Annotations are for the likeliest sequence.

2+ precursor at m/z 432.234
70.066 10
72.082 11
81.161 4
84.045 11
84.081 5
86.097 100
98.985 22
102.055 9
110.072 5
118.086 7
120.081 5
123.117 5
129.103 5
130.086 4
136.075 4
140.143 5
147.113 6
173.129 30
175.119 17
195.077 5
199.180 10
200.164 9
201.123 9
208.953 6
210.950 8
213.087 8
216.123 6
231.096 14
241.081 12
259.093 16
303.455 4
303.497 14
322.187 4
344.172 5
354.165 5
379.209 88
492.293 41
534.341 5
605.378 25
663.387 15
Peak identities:
84.05	imm(E-H2O)
86.10	imm(L/I)
102.06	a1
120.08	imm(F)
175.12	y1
231.10	a2
241.08	b2-H2O
259.09	b2
322.19	y2
354.17	b3-H2O
379.21	y3
492.29	y4
605.38	y5
Peptide matches:
- EELIGFR - 0.99
Modified residues: none | Chemical formula: C39H62N10O12 | Theoretical neutral mass: 862.4549 Da | Explained intensity: 60% | Bonds covered: 5 of 6 | Taxon: Drosophila melanogaster | Measured neutral mass: 862.453 Da

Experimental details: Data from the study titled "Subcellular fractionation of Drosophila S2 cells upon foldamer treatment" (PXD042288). This one is from Drosophila melanogaster. Recorded for this sample: material: cultured cells; medium: Schneider's Drosophila medium; time: 48 h. Protease: trypsin. These are HCD spectra acquired on Q Exactive HF.